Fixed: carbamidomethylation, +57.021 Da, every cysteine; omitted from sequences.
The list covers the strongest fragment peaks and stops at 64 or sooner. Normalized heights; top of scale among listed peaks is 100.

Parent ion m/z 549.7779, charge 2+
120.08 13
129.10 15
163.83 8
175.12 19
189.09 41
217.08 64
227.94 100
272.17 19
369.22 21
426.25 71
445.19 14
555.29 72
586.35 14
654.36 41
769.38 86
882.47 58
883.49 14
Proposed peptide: SEIN[Deamidated]VEGPPR (almost certain, 99%)
Error: +5.4 ppm; Backbone bonds with an ion: 8 of 9; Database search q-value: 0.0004; Protein match: Basigin (Bsg, P18572); Organism: Mus musculus
Fragment matches: y1 175.12 | a2 189.09 | b2 217.08 | y2 272.17 | y3 369.22 | y4 426.25 | b4 445.19 | y5 555.29 | y6 654.36 | y7 769.38 | y8 882.47

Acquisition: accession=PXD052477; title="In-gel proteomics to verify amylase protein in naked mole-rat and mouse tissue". Species listed for the study: Mus musculus and Heterocephalus glaber. Conditions of this sample: extract: in-gel tryptic digest. Enzyme used for proteolysis: trypsin. Fragmentation: HCD; instrument: Orbitrap Exploris 480.